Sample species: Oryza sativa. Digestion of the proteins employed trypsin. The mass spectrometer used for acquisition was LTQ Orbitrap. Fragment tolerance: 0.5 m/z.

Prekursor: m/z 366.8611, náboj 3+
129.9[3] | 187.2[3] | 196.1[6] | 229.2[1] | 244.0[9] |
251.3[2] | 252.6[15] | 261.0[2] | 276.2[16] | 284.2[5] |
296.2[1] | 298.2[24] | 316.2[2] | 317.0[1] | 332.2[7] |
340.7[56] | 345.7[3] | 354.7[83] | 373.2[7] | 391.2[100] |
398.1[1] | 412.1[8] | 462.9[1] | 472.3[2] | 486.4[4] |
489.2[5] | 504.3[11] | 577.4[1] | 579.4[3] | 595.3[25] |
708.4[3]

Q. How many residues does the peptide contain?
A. Number of residues: 9.

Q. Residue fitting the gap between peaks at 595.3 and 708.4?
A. They sit 113.1 apart, and that matches leucine or isoleucine (L/I) (residue mass 113.1).

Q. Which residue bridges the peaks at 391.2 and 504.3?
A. Gap: 113.1 | Match: leucine or isoleucine (L/I) | Residue mass: 113.1

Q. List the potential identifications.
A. IHTGWLDTR
Probability correct: 0.99

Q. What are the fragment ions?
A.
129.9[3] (?) | 187.2[3] (?) | 196.1[6] (?) | 229.2[1] (?) | 244.0[9] (?) |
251.3[2] (?) | 252.6[15] (y4++) | 261.0[2] (?) | 276.2[16] (y2+) | 284.2[5] (?) |
296.2[1] (?) | 298.2[24] (b5++) | 316.2[2] (?) | 317.0[1] (?) | 332.2[7] (?) |
340.7[56] (?) | 345.7[3] (?) | 354.7[83] (b6++) | 373.2[7] (y3-H2O+) | 391.2[100] (y3+) |
398.1[1] (?) | 412.1[8] (b7++) | 462.9[1] (?) | 472.3[2] (?) | 486.4[4] (?) |
489.2[5] (?) | 504.3[11] (y4+) | 577.4[1] (?) | 579.4[3] (?) | 595.3[25] (b5+) |
708.4[3] (b6+)